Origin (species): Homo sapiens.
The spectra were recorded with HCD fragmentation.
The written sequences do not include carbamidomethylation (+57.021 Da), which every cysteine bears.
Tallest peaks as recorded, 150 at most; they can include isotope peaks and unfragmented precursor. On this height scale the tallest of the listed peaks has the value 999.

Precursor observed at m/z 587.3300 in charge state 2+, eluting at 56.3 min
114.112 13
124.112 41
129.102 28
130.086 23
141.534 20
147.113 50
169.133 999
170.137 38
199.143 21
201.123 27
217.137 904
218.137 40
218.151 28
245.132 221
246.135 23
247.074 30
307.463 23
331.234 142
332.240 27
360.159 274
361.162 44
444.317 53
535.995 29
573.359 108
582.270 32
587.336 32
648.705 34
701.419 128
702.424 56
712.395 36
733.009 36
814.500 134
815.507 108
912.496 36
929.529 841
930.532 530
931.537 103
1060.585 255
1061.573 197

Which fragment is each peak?
y1	147.113
y2	218.151
y3	331.234
y4	444.317
y5	573.359
y6	701.419
y7	814.500
y8	929.529
b2	245.132
b3	360.159
y1-H2O	129.102
y1-NH3	130.086
y2-NH3	201.123
y8-NH3	912.496
a2	217.137
internal-MD	247.074
a2 isotope	218.137
b2 isotope	246.135
y3 isotope	332.240
b3 isotope	361.162
y6 isotope	702.424
y7 isotope	815.507
y8 isotope	930.532
y8 2nd isotope	931.537

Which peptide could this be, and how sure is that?
IMDLQELLAK, 99%